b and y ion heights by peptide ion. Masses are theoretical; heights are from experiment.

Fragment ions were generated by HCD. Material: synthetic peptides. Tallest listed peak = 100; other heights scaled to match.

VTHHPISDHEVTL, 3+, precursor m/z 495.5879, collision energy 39
132.102	100	y1+
201.123	37	b2+
233.150	31	y2+
338.182	29	b3+
343.193	4	b6++
357.177	3	y6++
386.709	8	b7++
475.241	22	b4+
512.752	18	b9++
572.294	14	b5+
577.273	11	b10++
685.378	17	b6+
772.410	11	b7+
887.437	20	b8+
1010.515	3	y9+

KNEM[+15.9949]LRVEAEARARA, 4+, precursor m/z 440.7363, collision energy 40
237.151	36	y4++
243.145	8	b2+
246.156	3	y2+
272.669	100	y5++
317.193	10	y3+
337.191	8	y6++
372.188	1	b3+
372.709	22	y7++
376.879	3	y10+++
394.708	1	b6++
414.574	9	y11+++
437.230	10	y8++
463.586	1	y12+++
481.917	1	b12+++
486.765	18	y9++
506.600	4	y13+++
508.763	1	b8++
544.614	10	y14+++
564.815	1	y10++
621.357	1	y11++

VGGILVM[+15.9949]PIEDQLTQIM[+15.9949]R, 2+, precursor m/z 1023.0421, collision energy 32
157.097	2	b2+
175.119	8	y1+
214.119	16	b3+
322.154	9	y2+
327.203	45	b4+
435.238	8	y3+
440.287	53	b5+
539.355	19	b6+
563.297	9	y4+
664.345	14	y5+
680.350	14	y11++
686.391	11	b7+
753.868	8	y12++
777.429	7	y6+
896.527	1	b9+
905.487	16	y7+
1020.514	15	y8+
1149.557	16	y9+
1262.641	5	y10+
1268.656	2	b12+
1359.694	100	y11+
1506.729	24	y12+
1605.797	7	y13+
1718.882	2	y14+

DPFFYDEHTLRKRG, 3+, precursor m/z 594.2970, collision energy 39
213.087	50	b2+
232.140	7	y2+
360.155	26	b3+
360.235	16	y3+
365.738	4	y6++
434.267	42	y7++
498.789	100	y8++
516.336	4	y4+
556.302	26	y9++
629.421	5	y5+
637.834	85	y10++
711.368	96	y11++
730.468	5	y6+
784.902	54	y12++

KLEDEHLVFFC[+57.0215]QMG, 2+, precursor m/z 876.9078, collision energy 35
207.080	23	y2+
242.186	10	b2+
335.138	12	y3+
371.229	12	b3+
433.224	91	b7++
482.759	89	b8++
486.256	24	b4+
495.169	7	y4+
556.293	61	b9++
615.298	19	b5+
629.827	19	b10++
709.842	9	b11++
752.357	74	b6+
865.441	87	b7+
964.510	100	b8+
1111.578	49	b9+
1258.647	27	b10+
1418.677	6	b11+

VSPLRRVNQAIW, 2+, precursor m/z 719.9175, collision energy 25
187.108	5	b2+
205.097	16	y1+
318.181	10	y2+
461.783	7	b8++
525.812	11	b9++
561.331	16	b10++
617.873	77	b11++
626.867	100	y10++
670.383	5	y11++
709.447	3	b6+
886.489	4	y7+

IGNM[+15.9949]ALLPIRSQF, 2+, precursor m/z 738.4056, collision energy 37
166.086	1	y1+
171.113	5	b2+
285.156	18	b3+
294.145	1	y2+
374.211	1	y6++
381.177	1	y3+
432.191	6	b4+
503.228	10	b5+
537.278	10	y4+
616.312	3	b6+
650.362	3	y5+
729.396	3	b7+
747.415	100	y6+
860.499	45	y7+
973.583	28	y8+
1044.620	23	y9+
1191.655	1	y10+
1310.725	1	b12+
1362.720	1	y12+

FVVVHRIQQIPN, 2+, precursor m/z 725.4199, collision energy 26
133.061	2	y1+
230.114	100	y2+
247.144	15	b2+
343.198	8	y3+
346.213	14	b3+
369.724	1	b6++
445.281	2	b4+
471.256	1	y4+
490.295	5	b8++
503.283	2	y8++
552.817	5	y9++
554.325	65	b9++
582.340	3	b5+
599.315	1	y5+
602.352	7	y10++
610.867	71	b10++
651.886	1	y11++
659.393	5	b11++
712.399	1	y6+
738.441	4	b6+
851.525	6	b7+
868.500	7	y7+
979.584	8	b8+
1005.559	17	y8+
1104.627	9	y9+
1107.642	11	b9+
1203.696	9	y10+
1220.726	73	b10+

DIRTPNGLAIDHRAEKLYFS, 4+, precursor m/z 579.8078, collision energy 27
106.050	11	y1+
229.118	3	b2+
253.118	10	y2+
292.164	2	b5++
329.184	5	y5++
349.185	3	b6++
377.696	12	b7++
384.205	3	y9+++
385.219	3	b3+
434.238	9	b8++
460.242	7	y11+++
469.756	4	b9++
483.921	14	y12+++
486.267	8	b4+
487.264	5	b13+++
507.274	3	y8++
521.616	8	y13+++
540.623	6	y14+++
575.804	100	y9++
610.988	3	y16+++
633.317	19	y10++
657.361	3	y5+
689.859	37	y11++
696.704	12	y18+++
697.363	13	b6+
725.378	81	y12++
730.392	2	b13++
734.399	3	y19+++
737.727	2	b19+++
754.384	27	b7+
781.920	6	y13++
810.431	11	y14++
867.452	8	y15++
867.468	8	b8+
938.505	3	b9+